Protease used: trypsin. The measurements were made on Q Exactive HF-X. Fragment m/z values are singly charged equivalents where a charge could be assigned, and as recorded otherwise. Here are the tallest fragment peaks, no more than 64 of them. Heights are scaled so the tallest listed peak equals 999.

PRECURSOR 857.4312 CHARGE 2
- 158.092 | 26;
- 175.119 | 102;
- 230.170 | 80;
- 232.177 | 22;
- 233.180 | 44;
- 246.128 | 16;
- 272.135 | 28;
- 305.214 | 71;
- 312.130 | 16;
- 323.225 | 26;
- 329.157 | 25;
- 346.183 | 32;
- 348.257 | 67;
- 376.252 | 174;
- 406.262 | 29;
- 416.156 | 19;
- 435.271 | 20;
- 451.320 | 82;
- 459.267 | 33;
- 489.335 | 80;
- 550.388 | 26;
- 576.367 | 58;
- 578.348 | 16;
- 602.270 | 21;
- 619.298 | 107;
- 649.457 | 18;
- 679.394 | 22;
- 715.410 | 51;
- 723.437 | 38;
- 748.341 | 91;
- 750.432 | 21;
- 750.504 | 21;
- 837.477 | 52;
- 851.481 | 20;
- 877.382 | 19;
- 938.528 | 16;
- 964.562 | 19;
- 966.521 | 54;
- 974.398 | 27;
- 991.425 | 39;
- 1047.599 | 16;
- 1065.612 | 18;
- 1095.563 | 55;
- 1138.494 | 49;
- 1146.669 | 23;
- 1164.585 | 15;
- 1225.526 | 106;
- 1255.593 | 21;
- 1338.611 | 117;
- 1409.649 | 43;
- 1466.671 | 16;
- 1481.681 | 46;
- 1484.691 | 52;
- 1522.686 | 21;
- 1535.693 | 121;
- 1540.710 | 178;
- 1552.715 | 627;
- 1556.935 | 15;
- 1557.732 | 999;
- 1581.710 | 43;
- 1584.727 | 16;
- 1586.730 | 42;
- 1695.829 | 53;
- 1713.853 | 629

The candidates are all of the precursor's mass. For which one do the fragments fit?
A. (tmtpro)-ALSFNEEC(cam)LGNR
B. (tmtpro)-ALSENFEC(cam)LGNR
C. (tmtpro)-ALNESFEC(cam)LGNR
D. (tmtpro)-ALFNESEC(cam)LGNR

Candidate A: (tmtpro)-ALSFNEEC(cam)LGNR.

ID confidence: very high, 99%
Ion assignments: 175.12 = y1, 346.18 = y3, 459.27 = y4, 619.30 = y5, 748.34 = y6, 877.38 = y7, 991.43 = y8, 1138.49 = y9, 1225.53 = y10, 1338.61 = y11, 376.25 = b1, 489.34 = b2, 576.37 = b3, 723.44 = b4, 837.48 = b5, 966.52 = b6, 1095.56 = b7, 1255.59 = b8, 158.09 = y1-NH3, 272.14 = y2-NH3, 329.16 = y3-NH3, 602.27 = y5-NH3, 974.40 = y8-NH3, 348.26 = a1, 938.53 = a6, 1713.85 = precursor, 305.21 = cleaved tag